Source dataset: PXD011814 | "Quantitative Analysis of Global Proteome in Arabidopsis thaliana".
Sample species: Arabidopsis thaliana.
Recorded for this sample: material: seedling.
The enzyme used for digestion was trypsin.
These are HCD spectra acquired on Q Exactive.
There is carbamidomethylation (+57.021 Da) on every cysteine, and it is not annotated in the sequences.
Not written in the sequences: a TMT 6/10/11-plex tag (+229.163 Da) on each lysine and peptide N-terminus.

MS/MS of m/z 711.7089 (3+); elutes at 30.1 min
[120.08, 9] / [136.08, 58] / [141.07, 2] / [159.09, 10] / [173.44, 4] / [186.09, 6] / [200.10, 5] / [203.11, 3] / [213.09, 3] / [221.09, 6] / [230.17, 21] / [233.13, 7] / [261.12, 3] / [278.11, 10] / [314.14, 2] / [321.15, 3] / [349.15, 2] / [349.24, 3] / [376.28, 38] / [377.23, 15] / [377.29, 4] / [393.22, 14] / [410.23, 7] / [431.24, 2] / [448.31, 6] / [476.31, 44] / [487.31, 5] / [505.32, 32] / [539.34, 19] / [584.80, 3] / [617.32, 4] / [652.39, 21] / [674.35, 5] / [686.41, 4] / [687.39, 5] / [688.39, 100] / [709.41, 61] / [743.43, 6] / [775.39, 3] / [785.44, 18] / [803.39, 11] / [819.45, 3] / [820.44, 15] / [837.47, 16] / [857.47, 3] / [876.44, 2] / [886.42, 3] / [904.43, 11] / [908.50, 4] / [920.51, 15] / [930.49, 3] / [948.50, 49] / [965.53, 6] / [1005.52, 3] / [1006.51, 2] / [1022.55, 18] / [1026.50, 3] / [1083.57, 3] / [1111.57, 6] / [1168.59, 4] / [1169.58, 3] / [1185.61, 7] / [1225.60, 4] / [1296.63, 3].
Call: FVPDPYYGGAQGFEK
Estimated confidence: confident, 99%
Modified residues: only the fixed ones
Chemical formula: C96[13C]8H147N19[15N]2O27
Theoretical neutral mass: 2132.0984 Da
Precursor mass error: +3.0 ppm
Bond coverage: 13 of 14
Observed mass: 2132.105 Da
What each peak is: immonium F at 120.08, immonium Y at 136.08, int. QG at 186.09, int. AQ at 200.10, int. PD at 213.09, int. YG at 221.09, intact tag at 230.17, int. PY-CO at 233.13, int. PY at 261.12, int. YGG at 278.11, int. GGAQ at 314.14, int. YGGA at 349.15, a1 at 349.24, y1 at 376.28, b1 at 377.23, y5-H2O++ at 410.23, a2 at 448.31, b2 at 476.31, y2-H2O at 487.31, y2 at 505.32, y9-NH3++ at 584.80, y3 at 652.39, b4 at 688.39, y4 at 709.41, b5 at 785.44, y5-H2O at 819.45, y5-NH3 at 820.44, y5 at 837.47, y6 at 908.50, a6 at 920.51, b6-H2O at 930.49, b6 at 948.50, y7 at 965.53, y8-NH3 at 1005.52, y8 at 1022.55, a7 at 1083.57, b7 at 1111.57, b8 at 1168.59, y9 at 1185.61, b9 at 1225.60, b10 at 1296.63